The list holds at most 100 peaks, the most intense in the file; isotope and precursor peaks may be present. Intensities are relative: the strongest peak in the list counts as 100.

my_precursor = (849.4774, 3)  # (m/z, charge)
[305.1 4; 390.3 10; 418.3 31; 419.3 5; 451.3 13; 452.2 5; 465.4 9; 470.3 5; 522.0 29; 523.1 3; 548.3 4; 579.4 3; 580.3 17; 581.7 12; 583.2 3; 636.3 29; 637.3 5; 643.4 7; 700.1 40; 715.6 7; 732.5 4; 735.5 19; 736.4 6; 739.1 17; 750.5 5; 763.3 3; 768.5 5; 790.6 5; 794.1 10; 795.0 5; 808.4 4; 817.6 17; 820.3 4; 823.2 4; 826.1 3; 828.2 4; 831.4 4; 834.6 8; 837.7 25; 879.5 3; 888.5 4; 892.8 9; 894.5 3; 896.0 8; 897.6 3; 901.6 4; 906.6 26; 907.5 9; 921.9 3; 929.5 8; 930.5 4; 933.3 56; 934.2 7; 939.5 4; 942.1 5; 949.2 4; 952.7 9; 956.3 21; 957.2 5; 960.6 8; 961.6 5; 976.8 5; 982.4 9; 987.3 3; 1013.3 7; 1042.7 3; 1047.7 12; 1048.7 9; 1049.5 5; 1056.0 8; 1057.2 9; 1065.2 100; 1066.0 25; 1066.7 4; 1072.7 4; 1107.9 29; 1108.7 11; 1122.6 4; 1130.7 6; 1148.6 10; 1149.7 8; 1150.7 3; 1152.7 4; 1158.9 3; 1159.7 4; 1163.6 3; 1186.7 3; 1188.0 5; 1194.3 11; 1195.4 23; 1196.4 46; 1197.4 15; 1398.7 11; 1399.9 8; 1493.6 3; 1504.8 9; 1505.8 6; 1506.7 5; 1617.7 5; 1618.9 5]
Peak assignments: 1065.2 y17^2+, 700.1 y10^2+, 418.3 b1, 636.3 y3, 522.0 y6^2+, 906.6 b14^2+, 956.3 b15^2+, 735.5 y4, 451.3 y1, 1047.7 b7, 1398.7 y10, 1148.6 b8, 390.3 a1, 794.1 y12^2+, 1504.8 b12, 952.7 y15^2+, 465.4 y5^2+, 960.6 b6, 1056.0 y17-H2O^2+, 1399.9 y10 M+1, 1149.7 b8 M+1, 929.5 y5, 643.4 b3, 736.4 y4 M+1, 1505.8 b12 M+1, 1130.7 b8-H2O, 452.2 y1 M+1, 419.3 b1 M+1, 790.6 b4, 637.3 y3 M+1, 961.6 b6 M+1, 750.5 y11^2+, 930.5 y5 M+1, 1042.7 y6, 579.4 y7^2+
Candidates, best first:
#1 (+304.21)-LPQFGISTPGSDLH(+57.02)VNAK(+304.21): 90%
Modifications: a TMTpro tag on the N-terminus, carbamidomethylation on H14 and a TMTpro tag on K18
Molecular formula: C102[13C]14H186N26[15N]4O33
Monoisotopic mass: 2545.4150 Da
Precursor error: -1.8 ppm
Share of listed intensity explained: 47%
Taxon: Homo sapiens
Observed mass: 2545.410 Da

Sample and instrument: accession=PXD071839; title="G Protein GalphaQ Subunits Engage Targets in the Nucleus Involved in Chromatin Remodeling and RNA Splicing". The sample comes from Homo sapiens. Sample conditions: strain: HEK293A; material: cells; extract: streptavidin pulldown of biotinylated proteins; multiplexed conditions: Galphaq(Q209L)-TurboID, Galphaq(wild type)-TurboID, TurboID-CaaX control. Proteolysis: trypsin. Instrument used: Orbitrap Fusion. Fragmentation used: CID. Fragment tolerance: 0.5 m/z.